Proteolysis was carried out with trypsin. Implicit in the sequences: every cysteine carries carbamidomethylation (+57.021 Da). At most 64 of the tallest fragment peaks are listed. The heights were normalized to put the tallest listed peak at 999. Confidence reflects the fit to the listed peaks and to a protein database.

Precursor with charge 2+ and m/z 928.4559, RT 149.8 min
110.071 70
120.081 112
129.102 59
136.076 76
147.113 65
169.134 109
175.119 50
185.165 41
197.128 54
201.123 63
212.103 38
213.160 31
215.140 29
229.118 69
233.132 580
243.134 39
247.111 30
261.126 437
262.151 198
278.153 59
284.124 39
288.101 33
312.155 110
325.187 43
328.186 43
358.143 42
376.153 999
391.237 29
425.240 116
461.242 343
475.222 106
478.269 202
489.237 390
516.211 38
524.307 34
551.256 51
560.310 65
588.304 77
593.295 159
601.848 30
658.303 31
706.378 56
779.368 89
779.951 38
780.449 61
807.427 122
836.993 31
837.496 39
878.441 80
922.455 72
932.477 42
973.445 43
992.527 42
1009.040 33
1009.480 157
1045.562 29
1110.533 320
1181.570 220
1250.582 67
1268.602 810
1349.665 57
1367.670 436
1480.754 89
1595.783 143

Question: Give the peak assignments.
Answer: y1 (147.113), y2 (278.153), y3 (391.237), y4 (478.269), y5 (593.295), y6 (706.378), y7 (807.427), y8 (922.455), y9 (1009.480), y10 (1110.533), y11 (1181.570), y12 (1268.602), y13 (1367.670), y14 (1480.754), y15 (1595.783), b2 (261.126), b3 (376.153), b4 (489.237), b5 (588.304), y1-H2O (129.102), y4-NH3 (461.242), y12-H2O (1250.582), y13-H2O (1349.665), b2-CH4SO (197.128), b3-CH4SO (312.155), b3-H2O (358.143), b4-CH4SO (425.240), b5-CH4SO (524.307), a2 (233.132), a5 (560.310), internal IV-CO (185.165), internal SL (201.123), internal IV (213.160), internal TI (215.140), internal ID (229.118), internal DIV (328.186)

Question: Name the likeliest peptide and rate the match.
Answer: {"M[+15.9949]IDIVSATSDTIDSLMK": "99%"}

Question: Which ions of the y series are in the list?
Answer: y1, y2, y3, y4, y5, y6, y7, y8, y9, y10, y11, y12, y13, y14 and y15.

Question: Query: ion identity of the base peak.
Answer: Assignment for m/z 376.153: b3, i.e. the first 3 residues (MID), charge 1+.

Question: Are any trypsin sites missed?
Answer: Zero missed sites.

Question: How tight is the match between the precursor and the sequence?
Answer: From the calculated m/z, 928.4550, an error of +1.0 ppm follows.